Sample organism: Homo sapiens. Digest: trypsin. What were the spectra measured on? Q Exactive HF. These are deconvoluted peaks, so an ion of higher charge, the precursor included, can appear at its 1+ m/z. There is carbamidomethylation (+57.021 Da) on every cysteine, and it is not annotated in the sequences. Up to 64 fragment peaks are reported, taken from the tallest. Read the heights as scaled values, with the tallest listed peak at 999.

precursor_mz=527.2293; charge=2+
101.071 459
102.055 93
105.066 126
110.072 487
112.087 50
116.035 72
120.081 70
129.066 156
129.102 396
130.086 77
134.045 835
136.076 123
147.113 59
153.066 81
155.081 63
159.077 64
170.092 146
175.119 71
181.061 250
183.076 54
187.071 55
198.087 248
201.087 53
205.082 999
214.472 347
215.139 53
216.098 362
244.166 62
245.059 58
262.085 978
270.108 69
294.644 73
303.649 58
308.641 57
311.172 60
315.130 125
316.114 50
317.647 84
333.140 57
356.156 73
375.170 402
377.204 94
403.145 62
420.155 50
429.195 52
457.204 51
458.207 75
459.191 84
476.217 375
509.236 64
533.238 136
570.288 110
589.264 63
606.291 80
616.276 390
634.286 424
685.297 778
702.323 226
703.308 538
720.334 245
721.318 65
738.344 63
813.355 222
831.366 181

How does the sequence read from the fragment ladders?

Precursor m/z 527.2293 at 2+ works out to 1052.444 Da neutral mass.

y series | from C-terminus | start H2O + H+ (19.018):
y1 134.045: +115.027 = D
y2 205.082: +71.037 = A
y3 333.140: +128.058 = Q
Final y -> MH+: 720.31 = a gap that this step does not resolve

b-ion ladder, read starting at the N-terminus, from a single proton (1.007):
b2 262.085: +261.078 = perhaps C(+57.02) + T, or M(+15.99) + N (order unknown)
b3 375.170: +113.085 = L/I
b4 476.217: +101.047 = T
b5 533.238: +57.021 = G
b6 634.286: +101.048 = T
b7 721.318: +87.032 = S
Beyond the last b ion, up to the whole peptide (MH+, less water): 314.12 = perhaps Q + W (order unknown)

Reading, N- to C-terminus: <gap 261.078>LTGTSQAD (unresolved stretches are given as masses). L stands for leucine or isoleucine, which have the same mass.

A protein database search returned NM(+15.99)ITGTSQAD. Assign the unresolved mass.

261.078 Da is NM(+15.99), whose residues add up to 261.078.
Peptide mass: 1052.444 Da (calculated).

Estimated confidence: 99%
Fragment matches:
| m/z | ion |
|---|---|
| 101.071 | Imm-Q |
| 116.035 | y1-H2O |
| 134.045 | y1 |
| 159.077 | internal TG |
| 187.071 | y2-H2O |
| 198.087 | b2-CH4SO |
| 205.082 | y2 |
| 215.139 | internal IT |
| 216.098 | internal SQ |
| 245.059 | b2-NH3 |
| 262.085 | b2 |
| 311.172 | b3-CH4SO |
| 315.130 | y3-H2O |
| 316.114 | y3-NH3 |
| 333.140 | y3 |
| 375.170 | b3 |
| 403.145 | y4-NH3 |
| 458.207 | b4-H2O |
| 459.191 | b4-NH3 |
| 476.217 | b4 |
| 533.238 | b5 |
| 570.288 | b6-CH4SO |
| 606.291 | a6 |
| 616.276 | b6-H2O |
| 634.286 | b6 |
| 703.308 | b7-H2O |
| 721.318 | b7 |
| 831.366 | b8-H2O |